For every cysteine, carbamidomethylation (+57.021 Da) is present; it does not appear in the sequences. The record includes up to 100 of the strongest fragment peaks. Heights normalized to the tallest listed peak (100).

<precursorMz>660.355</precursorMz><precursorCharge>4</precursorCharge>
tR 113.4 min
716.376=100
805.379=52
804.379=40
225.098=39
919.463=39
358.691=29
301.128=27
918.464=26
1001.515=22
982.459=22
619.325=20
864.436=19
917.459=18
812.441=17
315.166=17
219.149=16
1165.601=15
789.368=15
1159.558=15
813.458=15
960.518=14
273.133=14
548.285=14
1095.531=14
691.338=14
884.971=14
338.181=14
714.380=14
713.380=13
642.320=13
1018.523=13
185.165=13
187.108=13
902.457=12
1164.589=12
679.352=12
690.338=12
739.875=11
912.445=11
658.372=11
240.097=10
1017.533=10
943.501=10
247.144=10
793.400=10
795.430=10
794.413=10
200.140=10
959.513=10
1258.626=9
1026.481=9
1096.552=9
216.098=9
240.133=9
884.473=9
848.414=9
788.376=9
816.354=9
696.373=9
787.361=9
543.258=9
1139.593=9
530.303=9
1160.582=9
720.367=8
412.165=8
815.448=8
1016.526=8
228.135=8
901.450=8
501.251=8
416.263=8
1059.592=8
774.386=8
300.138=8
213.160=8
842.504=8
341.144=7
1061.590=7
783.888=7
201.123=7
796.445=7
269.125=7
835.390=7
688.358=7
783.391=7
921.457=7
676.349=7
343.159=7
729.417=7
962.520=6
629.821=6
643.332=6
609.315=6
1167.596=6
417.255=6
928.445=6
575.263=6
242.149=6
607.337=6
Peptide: SVQQASAAKPSILVVSAHAADFVWR 90%
Formula: C119H188N34O34
Bonds covered: 11 of 24
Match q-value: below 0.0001
Source protein: 4-oxalmesaconate hydratase (Rmet_4204, Q1LFK5)
Position in protein: 2-26
Organism: Cupriavidus metallidurans
Neutral mass: 2637.391 Da
Order not fixed by the main ion series: S1-V2, Q4-K9, P10-L13, S16-A17, A20-D21, F22-V23, W24-R25
Ions assigned:
  607.337 y4+
  793.400 y6+
  864.436 y7+
  1001.515 y8+
  501.251 y8++
  1159.558 y10+
  1258.626 y11+
  629.821 y11++
  679.352 y12++
  884.473 y16++
  187.108 b2+
  315.166 b3+
  1016.526 b21++
  1139.593 b23++
  884.971 y16++ isotope
Likely also present: HYEIVFIVHPDQSEQVPAMIER, 4+, precursor 660.08. Ions: b2+ 301.128, b4+ 543.258, y4+ 548.285, y5+ 619.325, b5+ 642.320, y6+ 716.376, y7+ 815.448, y8+ 943.501

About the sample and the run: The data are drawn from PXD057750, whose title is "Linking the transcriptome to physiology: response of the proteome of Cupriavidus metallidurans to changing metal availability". The sample comes from Cupriavidus metallidurans CH34. Conditions of this sample: medium: Tris-buffered mineral salt medium with sodium gluconate. Protease: trypsin. Peptides were fragmented with HCD and the spectra were recorded on Orbitrap Exploris 480.